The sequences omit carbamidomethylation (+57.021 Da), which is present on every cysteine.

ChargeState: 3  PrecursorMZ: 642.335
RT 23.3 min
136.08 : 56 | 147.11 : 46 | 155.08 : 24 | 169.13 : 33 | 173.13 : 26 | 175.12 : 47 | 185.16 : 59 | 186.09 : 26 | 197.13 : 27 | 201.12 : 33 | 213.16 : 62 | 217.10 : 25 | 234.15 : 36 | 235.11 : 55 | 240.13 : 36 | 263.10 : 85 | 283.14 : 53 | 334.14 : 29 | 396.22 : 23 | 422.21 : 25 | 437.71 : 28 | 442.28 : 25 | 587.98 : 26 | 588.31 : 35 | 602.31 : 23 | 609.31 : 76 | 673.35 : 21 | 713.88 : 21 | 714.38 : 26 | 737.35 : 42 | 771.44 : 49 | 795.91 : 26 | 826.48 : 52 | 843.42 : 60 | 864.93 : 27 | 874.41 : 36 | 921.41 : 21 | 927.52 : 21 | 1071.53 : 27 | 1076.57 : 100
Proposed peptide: VPGQLNTLEVHAGEM(+15.99)VSK [very likely, 90%]
Share of listed intensity explained: 26% | Cleavages seen: 6 of 17 | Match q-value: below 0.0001 | Organism: Aliivibrio salmonicida | Neutral mass: 1923.983 Da
Annotated peaks:
mz,ion
147.11,y1
234.15,y2
737.35,y7
874.41,y8
437.71,y8^2
864.93,y16^2
609.31,y17^3
197.13,b2
602.31,y6-CH4SO
673.35,y7-CH4SO
169.13,a2

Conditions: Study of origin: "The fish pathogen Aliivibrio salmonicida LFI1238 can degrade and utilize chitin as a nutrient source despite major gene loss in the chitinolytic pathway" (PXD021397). The sample was sourced from Aliivibrio salmonicida LFI1238. Experimental condition: strain: LFI1238; medium: minimal medium with 1% beta-chitin as sole carbon source; time: mid-exponential phase. Protease for the digest: trypsin. Acquired on Q Exactive with HCD.